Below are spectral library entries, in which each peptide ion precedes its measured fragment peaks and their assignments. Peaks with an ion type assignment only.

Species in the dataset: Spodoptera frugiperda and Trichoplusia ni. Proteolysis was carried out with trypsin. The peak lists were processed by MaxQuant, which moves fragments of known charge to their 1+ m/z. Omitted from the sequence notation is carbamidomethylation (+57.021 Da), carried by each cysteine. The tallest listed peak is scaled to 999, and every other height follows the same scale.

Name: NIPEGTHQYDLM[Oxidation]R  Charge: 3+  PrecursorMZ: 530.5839
[
175.120 | 35 y1
199.108 | 57 int(PE-CO)
200.140 | 580 a2
227.103 | 47 int(PE)
228.135 | 92 b2
284.124 | 16 int(PEG)
371.241 | 42 y3-CH4SO
435.238 | 61 y3
486.270 | 18 y4-CH4SO
522.232 | 42 int(PEGTH)
550.264 | 40 y4
649.331 | 55 y5-CH4SO
672.801 | 30 y11-H2O²⁺
673.294 | 43 y11-NH3²⁺
713.328 | 72 y5
777.389 | 82 y6-CH4SO
841.389 | 84 y6
914.449 | 86 y7-CH4SO
978.452 | 107 y7
1072.519 | 118 y9-CH4SO
1136.514 | 190 y9
1201.559 | 65 y10-CH4SO
1247.552 | 56 y10-H2O
1265.561 | 95 y10
1298.612 | 634 y11-CH4SO
1362.613 | 999 y11
]
ID confidence: 0.99

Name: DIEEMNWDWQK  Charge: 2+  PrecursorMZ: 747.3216
[
129.102 | 122 y1-H2O
147.113 | 122 y1
201.123 | 999 a2
229.119 | 172 b2
259.093 | 94 int(EE)
275.167 | 79 y2
358.163 | 140 b3
461.252 | 136 y3
576.280 | 152 y4
876.392 | 120 y6
1007.447 | 135 y7
]
ID confidence: 0.99

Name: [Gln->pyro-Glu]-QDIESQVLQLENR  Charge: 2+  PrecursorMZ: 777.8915
[
175.119 | 74 y1
198.088 | 12 int(SQ-H2O)
199.071 | 66 a2
216.099 | 87 int(SQ)
217.082 | 19 int(ES)
228.134 | 12 int(QV)
243.134 | 97 int(IE)
272.135 | 21 y2-NH3
289.162 | 232 y2
312.155 | 287 a3
315.166 | 64 int(SQV)
327.131 | 67 int(ESQ-H2O)
340.150 | 345 b3
341.217 | 17 int(QVL)
345.141 | 59 int(ESQ)
401.179 | 21 y3-NH3
418.205 | 205 y3
441.198 | 55 a4
451.182 | 15 b4-H2O
469.193 | 360 b4
514.259 | 19 y4-NH3
531.289 | 418 y4
538.214 | 43 b5-H2O
556.224 | 114 b5
641.334 | 49 y5-H2O
642.322 | 86 y5-NH3
659.348 | 514 y5
666.277 | 95 b6-H2O
684.284 | 54 b6
755.403 | 50 y6-NH3
765.339 | 13 b7-H2O
772.432 | 999 y6
783.354 | 281 b7
854.472 | 54 y7-NH3
871.501 | 623 y7
982.534 | 75 y8-NH3
999.563 | 267 y8
1069.574 | 58 y9-NH3
1086.589 | 464 y9
1197.619 | 35 y10-H2O
1215.629 | 50 y10
]
ID confidence: 0.99